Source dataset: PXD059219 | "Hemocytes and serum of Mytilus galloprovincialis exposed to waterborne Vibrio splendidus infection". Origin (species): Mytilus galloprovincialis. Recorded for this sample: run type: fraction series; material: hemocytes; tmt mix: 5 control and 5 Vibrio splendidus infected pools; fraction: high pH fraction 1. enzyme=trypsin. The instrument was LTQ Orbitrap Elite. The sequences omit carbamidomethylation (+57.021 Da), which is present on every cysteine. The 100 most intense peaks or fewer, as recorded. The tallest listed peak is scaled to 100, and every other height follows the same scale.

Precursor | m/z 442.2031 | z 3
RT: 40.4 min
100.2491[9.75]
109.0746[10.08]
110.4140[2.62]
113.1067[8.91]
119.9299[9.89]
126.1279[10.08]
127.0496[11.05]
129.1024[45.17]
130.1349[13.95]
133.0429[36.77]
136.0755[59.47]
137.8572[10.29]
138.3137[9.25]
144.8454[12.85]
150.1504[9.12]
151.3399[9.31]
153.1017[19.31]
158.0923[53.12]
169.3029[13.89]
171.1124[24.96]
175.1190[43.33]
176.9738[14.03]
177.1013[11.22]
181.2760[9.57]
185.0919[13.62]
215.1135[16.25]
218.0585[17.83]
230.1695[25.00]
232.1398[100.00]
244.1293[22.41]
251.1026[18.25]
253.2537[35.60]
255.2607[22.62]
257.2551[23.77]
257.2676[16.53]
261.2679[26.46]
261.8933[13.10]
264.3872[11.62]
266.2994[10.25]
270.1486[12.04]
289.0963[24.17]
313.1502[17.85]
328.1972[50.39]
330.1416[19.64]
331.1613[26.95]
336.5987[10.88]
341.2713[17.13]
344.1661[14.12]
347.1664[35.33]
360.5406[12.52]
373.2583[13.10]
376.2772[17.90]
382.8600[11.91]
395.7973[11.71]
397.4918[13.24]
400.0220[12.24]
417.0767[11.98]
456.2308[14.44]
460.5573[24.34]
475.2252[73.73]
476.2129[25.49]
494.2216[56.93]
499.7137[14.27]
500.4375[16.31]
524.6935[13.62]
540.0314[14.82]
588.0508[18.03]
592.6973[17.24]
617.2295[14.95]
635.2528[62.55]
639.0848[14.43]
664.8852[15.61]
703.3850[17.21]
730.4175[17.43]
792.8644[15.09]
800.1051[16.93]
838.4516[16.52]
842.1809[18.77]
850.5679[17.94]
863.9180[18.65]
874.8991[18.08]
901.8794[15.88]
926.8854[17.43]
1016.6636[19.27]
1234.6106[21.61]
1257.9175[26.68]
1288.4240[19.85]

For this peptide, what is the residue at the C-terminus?
R (arginine).

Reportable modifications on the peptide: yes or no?
Negative.

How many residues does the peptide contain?
12 residues in total.

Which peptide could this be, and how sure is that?
KDYSPVCGADGR, very strong

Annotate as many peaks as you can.
175.1190 [y(1) +R]; 232.1398 [y(2) +G]; 347.1664 [y(3) +D]; 475.2252 [y(5) +GA]; 635.2528 [y(6) +C]; 244.1293 [b(2) +KD]; 494.2216 [b(4) +YS]; 158.0923 [y(1)-NH3]; 215.1135 [y(2)-NH3]; 330.1416 [y(3)-NH3]; 476.2129 [b(4)-H2O]; 289.0963 [int CGA]; 133.0429 [immonium C(cam)]; 136.0755 [immonium Y]

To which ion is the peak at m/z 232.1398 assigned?
The peak at m/z 232.1398 is y(2): the last 2 residues (GR), charge 1+.

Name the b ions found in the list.
b2 and b4.

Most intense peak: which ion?
m/z 232.1398 = y(2); the last 2 residues (GR), charge 1+.